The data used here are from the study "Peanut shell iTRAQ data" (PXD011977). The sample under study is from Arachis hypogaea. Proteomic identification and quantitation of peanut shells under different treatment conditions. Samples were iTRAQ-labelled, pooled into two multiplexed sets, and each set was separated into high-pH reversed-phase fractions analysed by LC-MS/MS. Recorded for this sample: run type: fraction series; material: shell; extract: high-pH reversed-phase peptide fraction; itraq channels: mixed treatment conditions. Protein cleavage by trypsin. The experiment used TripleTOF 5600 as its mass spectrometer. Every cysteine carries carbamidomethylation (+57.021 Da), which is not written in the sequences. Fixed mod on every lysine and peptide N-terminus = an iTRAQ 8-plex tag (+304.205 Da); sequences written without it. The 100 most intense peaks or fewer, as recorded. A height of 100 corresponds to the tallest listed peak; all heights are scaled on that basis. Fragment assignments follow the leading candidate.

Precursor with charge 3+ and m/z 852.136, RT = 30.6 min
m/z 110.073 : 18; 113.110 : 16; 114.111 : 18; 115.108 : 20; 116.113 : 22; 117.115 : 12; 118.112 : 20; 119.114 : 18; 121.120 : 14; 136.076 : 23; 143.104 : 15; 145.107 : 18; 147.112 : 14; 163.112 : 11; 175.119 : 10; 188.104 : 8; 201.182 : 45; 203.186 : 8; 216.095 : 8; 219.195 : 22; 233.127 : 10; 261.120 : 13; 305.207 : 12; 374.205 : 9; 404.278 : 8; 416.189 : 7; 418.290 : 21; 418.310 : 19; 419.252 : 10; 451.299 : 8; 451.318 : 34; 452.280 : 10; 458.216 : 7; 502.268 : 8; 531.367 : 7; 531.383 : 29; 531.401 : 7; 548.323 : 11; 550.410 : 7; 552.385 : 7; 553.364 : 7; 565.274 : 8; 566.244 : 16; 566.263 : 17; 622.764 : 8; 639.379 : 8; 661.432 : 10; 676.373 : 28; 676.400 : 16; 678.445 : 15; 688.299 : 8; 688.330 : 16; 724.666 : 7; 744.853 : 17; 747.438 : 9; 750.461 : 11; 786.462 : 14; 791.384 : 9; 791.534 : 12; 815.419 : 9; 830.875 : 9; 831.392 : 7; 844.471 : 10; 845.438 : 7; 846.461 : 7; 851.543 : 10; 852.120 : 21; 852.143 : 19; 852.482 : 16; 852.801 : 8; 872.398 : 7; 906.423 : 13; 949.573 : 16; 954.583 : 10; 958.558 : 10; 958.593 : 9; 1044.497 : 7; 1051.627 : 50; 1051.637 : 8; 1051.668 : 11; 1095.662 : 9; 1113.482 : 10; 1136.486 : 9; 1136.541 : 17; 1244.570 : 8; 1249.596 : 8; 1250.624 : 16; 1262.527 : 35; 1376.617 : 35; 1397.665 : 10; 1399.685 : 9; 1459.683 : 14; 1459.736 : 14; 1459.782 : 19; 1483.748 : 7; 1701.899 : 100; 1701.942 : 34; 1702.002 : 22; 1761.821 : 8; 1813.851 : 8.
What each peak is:
y1 175.12
y5 676.37
y7 906.42
y9 1136.54
y10 1249.60
y12 1459.74
b1 418.29
b2 531.38
b7 958.59
b8 1095.66
b8++ 548.32
prec-NH3+++ 846.46
imm H 110.07
imm Y 136.08
reporter ion 113.11
reporter ion 114.11
reporter ion 115.11
reporter ion 116.11
reporter ion 117.12
reporter ion 118.11
reporter ion 119.11
reporter ion 121.12
Sequence: LIPGTTAHPLLTEDDYPQIR
Probability correct: 90%
Molecular formula: C108[13C]7H184N29[15N]O35 | Intensity explained: 24% | Backbone bonds with an ion: 9 of 19 | From protein: Amine oxidase (Ahy_A01g000871, A0A445ELD2) | Position in protein: 551-570 | Observed mass: 2553.386 Da | Order taken from the database: P3-A7, P9-L10, T12-E13, Y16-I19